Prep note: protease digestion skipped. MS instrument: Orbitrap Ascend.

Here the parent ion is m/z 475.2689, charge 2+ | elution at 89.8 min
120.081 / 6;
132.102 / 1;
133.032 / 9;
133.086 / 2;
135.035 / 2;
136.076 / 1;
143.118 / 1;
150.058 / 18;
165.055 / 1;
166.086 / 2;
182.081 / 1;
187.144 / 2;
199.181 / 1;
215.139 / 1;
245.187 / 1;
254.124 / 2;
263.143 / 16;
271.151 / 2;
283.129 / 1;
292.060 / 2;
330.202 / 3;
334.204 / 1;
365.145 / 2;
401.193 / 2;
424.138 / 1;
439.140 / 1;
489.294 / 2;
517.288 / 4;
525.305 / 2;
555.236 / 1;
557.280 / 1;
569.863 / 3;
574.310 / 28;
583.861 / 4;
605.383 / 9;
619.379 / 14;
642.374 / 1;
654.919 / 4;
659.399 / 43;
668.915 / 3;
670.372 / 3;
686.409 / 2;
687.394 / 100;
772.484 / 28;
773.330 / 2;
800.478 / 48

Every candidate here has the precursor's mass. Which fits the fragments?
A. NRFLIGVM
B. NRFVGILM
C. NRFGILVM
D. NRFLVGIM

B
Matched b and y fragment ions: 3 for A, 7 for B, 3 for C and 5 for D.

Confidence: 99%
Annotated peaks:
120.081 imm. F
150.058 y(1)
254.124 b(2)-17
263.143 y(2)
271.151 b(2)
401.193 b(3)-17
489.294 a(4)
517.288 b(4)
557.280 b(5)-17
574.310 b(5)
659.399 a(6)
670.372 b(6)-17
687.394 b(6)
772.484 a(7)
800.478 b(7)